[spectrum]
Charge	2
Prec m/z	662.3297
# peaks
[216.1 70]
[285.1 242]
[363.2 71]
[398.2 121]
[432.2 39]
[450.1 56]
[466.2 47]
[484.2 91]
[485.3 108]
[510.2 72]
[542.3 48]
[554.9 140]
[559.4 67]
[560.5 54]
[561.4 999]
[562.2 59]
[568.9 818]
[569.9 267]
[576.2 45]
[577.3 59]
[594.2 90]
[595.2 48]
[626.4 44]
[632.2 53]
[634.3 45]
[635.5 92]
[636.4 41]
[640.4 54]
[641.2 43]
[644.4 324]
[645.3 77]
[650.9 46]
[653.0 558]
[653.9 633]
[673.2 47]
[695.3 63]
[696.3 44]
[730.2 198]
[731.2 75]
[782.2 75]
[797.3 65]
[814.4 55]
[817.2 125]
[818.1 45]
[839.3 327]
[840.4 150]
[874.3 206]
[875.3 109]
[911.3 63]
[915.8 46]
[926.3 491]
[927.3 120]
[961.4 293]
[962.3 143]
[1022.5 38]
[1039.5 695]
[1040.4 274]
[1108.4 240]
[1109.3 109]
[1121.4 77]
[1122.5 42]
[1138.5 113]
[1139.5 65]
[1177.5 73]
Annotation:
  594.2 y5
  695.3 y6
  782.2 y7
  839.3 y8
  926.3 y9
  1039.5 y10
  1138.5 y11
  285.1 b3
  398.2 b4
  485.3 b5
  542.3 b6
  730.2 b8
  1177.5 b12
  576.2 y5-H2O
  577.3 y5-NH3
  1022.5 y10-NH3
  1121.4 y11-NH3
  653.0 parent-H2O^2
  731.2 b8 13C
  840.4 y8 13C
  927.3 y9 13C
  1040.4 y10 13C
  1122.5 y11-NH3 13C
  1139.5 y11 13C
Best hit: NAVLSGSTFDNAK - near certain, 99%
PTMs: none | Formula: C56H90N16O21 | Theoretical neutral mass: 1322.6466 Da | Precursor error: -1.4 ppm | Matched intensity: 41% | Source protein: Thylakoid lumenal 17.4 kDa protein, chloroplastic (KP509_38G025800, A0A8T2Q334) | Organism: Ceratopteris richardii | Observed mass: 1322.645 Da

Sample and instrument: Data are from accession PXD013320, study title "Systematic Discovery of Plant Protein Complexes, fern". The sample analysed here came from Ceratopteris richardii. Experimental condition: run type: fraction series; material: frond extract; extract: native extract, size exclusion chromatography. Protein digestion was performed with trypsin. The instrument used was Orbitrap Fusion. Fragment m/z values are accurate only to about 0.5.